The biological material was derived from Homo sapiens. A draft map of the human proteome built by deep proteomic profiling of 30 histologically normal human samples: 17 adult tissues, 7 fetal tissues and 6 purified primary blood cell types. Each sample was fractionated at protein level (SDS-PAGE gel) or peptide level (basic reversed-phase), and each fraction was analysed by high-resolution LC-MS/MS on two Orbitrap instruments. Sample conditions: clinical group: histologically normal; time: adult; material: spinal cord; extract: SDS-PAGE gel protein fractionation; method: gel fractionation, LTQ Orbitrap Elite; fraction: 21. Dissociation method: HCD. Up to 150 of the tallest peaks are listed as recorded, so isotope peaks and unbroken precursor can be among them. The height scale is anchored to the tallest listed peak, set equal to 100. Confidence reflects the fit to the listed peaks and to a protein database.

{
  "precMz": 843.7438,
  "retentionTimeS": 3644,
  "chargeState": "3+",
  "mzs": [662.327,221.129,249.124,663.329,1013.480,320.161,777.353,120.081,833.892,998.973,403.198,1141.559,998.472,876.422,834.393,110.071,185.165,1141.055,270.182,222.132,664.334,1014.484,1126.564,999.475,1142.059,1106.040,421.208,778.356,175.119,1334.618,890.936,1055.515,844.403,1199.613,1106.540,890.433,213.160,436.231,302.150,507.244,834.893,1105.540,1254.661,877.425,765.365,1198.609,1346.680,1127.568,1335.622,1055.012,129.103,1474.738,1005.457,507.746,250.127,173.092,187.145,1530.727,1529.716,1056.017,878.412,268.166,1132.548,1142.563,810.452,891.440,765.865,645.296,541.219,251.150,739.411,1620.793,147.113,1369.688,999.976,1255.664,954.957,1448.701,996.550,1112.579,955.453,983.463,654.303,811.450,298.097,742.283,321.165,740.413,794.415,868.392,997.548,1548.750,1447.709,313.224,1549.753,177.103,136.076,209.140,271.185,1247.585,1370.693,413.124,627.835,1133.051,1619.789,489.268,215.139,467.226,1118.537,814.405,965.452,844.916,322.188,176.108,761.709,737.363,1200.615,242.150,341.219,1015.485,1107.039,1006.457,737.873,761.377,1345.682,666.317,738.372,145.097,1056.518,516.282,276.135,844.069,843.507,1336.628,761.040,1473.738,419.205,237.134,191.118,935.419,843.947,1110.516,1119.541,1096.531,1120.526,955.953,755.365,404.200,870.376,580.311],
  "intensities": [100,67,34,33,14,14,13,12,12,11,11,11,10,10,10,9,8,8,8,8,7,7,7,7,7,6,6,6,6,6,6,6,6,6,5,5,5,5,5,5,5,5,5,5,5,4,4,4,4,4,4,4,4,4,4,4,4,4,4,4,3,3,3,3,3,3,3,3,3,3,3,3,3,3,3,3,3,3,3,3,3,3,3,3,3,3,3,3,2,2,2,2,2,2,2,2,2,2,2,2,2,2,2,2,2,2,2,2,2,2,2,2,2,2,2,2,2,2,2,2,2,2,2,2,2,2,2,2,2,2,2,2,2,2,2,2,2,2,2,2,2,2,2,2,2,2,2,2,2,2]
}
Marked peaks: [(110.071, "imm. H"), (120.081, "imm. F"), (145.097, "internal-AT-CO"), (173.092, "internal-AT"), (175.119, "y1"), (187.145, "internal-TL-CO"), (209.140, "internal-HV-CO"), (215.139, "internal-TL"), (221.129, "a2"), (222.132, "a2+i"), (237.134, "internal-HV"), (249.124, "b2"), (250.127, "b2+i"), (251.150, "internal-LH"), (298.097, "internal-HC(cam)"), (302.150, "b3-H2O"), (320.161, "b3"), (321.165, "b3+i"), (322.188, "y2"), (403.198, "b4-H2O"), (404.200, "b4-H2O+i"), (413.124, "internal-HC(cam)D"), (419.205, "y3-NH3"), (421.208, "b4"), (436.231, "y3"), (467.226, "internal-SELH"), (507.244, "y8²⁺"), (507.746, "y8²⁺+i"), (516.282, "b5-H2O"), (541.219, "internal-HC(cam)DK"), (627.835, "y10²⁺"), (645.296, "y5-NH3"), (662.327, "y5"), (663.329, "y5+i"), (664.334, "y5+2i"), (737.363, "y18³⁺"), (761.040, "y19³⁺"), (761.377, "y19³⁺+i"), (761.709, "y19³⁺+2i"), (765.365, "y12²⁺"), (765.865, "y12²⁺+i"), (777.353, "y6"), (778.356, "y6+i"), (833.892, "y13²⁺"), (834.393, "y13²⁺+i"), (834.893, "y13²⁺+2i"), (876.422, "y7"), (877.425, "y7+i"), (890.433, "y14²⁺"), (890.936, "y14²⁺+i"), (891.440, "y14²⁺+2i"), (954.957, "y15²⁺"), (955.453, "y15²⁺+i"), (955.953, "y15²⁺+2i"), (998.472, "y16²⁺"), (998.973, "y16²⁺+i"), (999.475, "y16²⁺+2i"), (999.976, "y16²⁺+3i"), (1013.480, "y8"), (1014.484, "y8+i"), (1015.485, "y8+2i"), (1055.012, "y17²⁺"), (1055.515, "y17²⁺+i"), (1056.017, "y17²⁺+2i"), (1056.518, "y17²⁺+3i"), (1096.531, "y18-H2O²⁺"), (1105.540, "y18²⁺"), (1106.040, "y18²⁺+i"), (1106.540, "y18²⁺+2i"), (1107.039, "y18²⁺+3i"), (1126.564, "y9"), (1127.568, "y9+i"), (1132.548, "y19-NH3²⁺"), (1133.051, "y19-NH3²⁺+i"), (1141.055, "y19²⁺"), (1141.559, "y19²⁺+i"), (1142.059, "y19²⁺+2i"), (1142.563, "y19²⁺+3i"), (1254.661, "y10"), (1255.664, "y10+i"), (1369.688, "y11"), (1370.693, "y11+i"), (1529.716, "y12"), (1530.727, "y12+i")]
Ranked matches:
1) TFATLSELHC(cam)DKLHVDPENFR: secure, 99%
Mods: carbamidomethylation on C10
Chemical formula: C111H169N31O35S
Monoisotopic mass: 2528.2118 Da
Mass error: -0.9 ppm
Matched intensity: 77%
Backbone bonds with an ion: 18 of 20
Observed mass: 2528.210 Da